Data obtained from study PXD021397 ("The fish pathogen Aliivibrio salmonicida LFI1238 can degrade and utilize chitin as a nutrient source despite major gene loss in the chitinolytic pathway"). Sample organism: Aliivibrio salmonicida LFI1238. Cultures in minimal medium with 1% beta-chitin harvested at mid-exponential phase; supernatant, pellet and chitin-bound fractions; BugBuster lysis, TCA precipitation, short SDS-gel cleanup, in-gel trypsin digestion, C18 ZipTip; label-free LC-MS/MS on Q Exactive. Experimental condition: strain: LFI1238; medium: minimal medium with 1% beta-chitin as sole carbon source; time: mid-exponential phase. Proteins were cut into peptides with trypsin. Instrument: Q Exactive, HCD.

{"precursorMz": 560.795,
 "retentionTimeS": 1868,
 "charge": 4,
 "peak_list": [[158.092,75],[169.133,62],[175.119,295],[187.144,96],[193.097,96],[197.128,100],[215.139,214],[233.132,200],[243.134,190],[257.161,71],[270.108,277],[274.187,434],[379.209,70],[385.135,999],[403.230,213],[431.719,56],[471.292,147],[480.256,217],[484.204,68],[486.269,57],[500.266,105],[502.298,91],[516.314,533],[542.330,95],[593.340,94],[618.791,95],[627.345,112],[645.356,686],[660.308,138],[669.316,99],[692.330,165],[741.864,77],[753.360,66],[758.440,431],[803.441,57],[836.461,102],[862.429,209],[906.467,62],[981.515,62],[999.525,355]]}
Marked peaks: 158.09: y1-NH3; 175.12: y1; 215.14: int. EI-CO; 243.13: int. EI; 257.16: y2-NH3; 270.11: int. PGD; 274.19: y2; 385.14: int. PGDD; 403.23: y3; 484.20: int. PGDDV; 500.27: b9(2+); 516.31: y4; 627.35: y5-H2O; 645.36: y5; 692.33: b13(2+); 741.86: b14(2+); 758.44: y6; 836.46: b8; 981.52: b9-H2O; 999.53: b9
Match: IKHEIGSAYPGDDVLEIEVR
P(correct): 90%
Other possibilities: none
Formula: C99H158N26O33
Explained intensity: 72%
Bond coverage: 9 of 19